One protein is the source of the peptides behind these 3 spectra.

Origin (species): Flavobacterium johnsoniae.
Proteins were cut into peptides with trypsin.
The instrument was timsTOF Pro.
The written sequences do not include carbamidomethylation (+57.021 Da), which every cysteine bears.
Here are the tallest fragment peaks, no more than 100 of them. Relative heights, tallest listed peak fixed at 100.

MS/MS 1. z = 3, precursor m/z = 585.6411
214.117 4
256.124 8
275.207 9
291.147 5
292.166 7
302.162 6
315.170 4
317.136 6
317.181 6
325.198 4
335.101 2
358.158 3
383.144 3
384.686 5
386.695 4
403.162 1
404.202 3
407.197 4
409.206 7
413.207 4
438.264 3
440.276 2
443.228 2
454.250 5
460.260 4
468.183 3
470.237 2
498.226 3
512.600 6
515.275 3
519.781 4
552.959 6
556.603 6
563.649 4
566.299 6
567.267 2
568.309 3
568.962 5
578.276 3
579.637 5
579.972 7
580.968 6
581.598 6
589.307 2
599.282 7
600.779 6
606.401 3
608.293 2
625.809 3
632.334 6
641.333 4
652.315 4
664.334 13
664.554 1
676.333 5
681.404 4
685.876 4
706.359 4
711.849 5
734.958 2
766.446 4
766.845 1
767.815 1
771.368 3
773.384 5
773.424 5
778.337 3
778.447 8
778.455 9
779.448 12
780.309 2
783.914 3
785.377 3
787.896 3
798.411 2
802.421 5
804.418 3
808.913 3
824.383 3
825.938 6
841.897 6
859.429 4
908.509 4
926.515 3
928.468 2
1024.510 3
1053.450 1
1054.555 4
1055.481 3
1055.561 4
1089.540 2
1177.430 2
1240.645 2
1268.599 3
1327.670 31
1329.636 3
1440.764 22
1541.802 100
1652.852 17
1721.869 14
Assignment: NVTLSWEFPKDYKK, 0.99
Explained peaks: [(214.117, "b2"), (275.207, "y2"), (315.170, "b3"), (403.162, "SWE internal"), (438.264, "y3"), (454.250, "y7-H2O++"), (515.275, "b5"), (579.637, "parent-H2O+++"), (579.972, "parent-NH3+++"), (664.334, "y10++"), (681.404, "y5"), (778.447, "y6"), (1054.555, "y8"), (1055.561, "y8 isotope"), (1240.645, "y9"), (1327.670, "y10"), (1440.764, "y11"), (1541.802, "y12")]

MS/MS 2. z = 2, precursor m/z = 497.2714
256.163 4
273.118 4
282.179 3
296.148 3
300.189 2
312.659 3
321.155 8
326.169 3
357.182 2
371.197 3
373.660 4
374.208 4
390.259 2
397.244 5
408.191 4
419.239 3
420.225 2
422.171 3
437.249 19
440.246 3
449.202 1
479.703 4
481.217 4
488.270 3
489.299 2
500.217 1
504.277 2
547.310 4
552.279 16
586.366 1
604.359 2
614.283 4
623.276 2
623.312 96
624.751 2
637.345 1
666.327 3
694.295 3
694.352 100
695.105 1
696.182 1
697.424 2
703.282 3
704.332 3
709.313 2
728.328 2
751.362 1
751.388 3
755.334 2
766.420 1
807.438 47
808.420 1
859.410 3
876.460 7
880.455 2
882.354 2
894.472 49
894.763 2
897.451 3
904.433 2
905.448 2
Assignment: VSLAADVYR, 0.99
Explained peaks: [(282.179, "b3-H2O"), (300.189, "b3"), (321.155, "y2-NH3"), (419.239, "y3-H2O"), (420.225, "y3-NH3"), (437.249, "y3"), (449.202, "ADVY internal"), (488.270, "parent-H2O++"), (552.279, "y4"), (623.312, "y5"), (694.352, "y6"), (807.438, "y7"), (876.460, "y8-H2O"), (894.472, "y8")]

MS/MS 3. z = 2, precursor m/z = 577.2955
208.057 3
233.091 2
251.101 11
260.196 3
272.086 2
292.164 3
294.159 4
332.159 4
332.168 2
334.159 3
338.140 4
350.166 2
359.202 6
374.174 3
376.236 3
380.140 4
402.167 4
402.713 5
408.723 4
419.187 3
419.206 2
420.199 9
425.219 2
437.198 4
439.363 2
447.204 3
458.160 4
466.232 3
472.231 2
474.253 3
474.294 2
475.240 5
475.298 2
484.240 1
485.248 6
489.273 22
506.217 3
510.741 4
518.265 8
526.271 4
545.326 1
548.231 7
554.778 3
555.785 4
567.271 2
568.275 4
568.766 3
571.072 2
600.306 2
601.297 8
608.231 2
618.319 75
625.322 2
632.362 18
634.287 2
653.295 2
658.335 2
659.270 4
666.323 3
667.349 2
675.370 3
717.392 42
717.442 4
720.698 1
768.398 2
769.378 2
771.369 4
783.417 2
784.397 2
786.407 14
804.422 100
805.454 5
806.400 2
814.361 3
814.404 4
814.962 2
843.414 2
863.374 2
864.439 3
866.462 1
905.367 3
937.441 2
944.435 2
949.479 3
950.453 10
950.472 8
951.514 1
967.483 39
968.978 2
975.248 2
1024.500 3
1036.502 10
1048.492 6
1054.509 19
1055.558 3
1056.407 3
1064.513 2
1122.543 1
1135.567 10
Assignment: VSYSVENTVR, 0.99
Explained peaks: [(233.091, "SY-H2O internal"), (251.101, "SY internal"), (332.159, "b3-H2O"), (350.166, "b3"), (359.202, "y6++"), (402.713, "y7++"), (419.187, "b4-H2O"), (437.198, "b4"), (475.240, "y8-H2O++"), (484.240, "y8++"), (489.273, "y4"), (518.265, "b5-H2O"), (600.306, "y5-H2O"), (601.297, "y5-NH3"), (618.319, "y5"), (717.392, "y6"), (786.407, "y7-H2O"), (804.422, "y7"), (863.374, "b8-NH3"), (949.479, "y8-H2O"), (950.453, "y8-NH3"), (967.483, "y8"), (1036.502, "y9-H2O"), (1054.509, "y9")]

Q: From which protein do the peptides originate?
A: TonB-linked outer membrane protein, SusC/RagA family (SAMN05444388_11091, A0A1M5SQC9).

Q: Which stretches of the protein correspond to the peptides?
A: VSYSVENTVR (376-385), VSLAADVYR (918-926), NVTLSWEFPKDYKK (1170-1183).

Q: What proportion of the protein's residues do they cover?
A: Coverage = 33/1237 residues = 3%.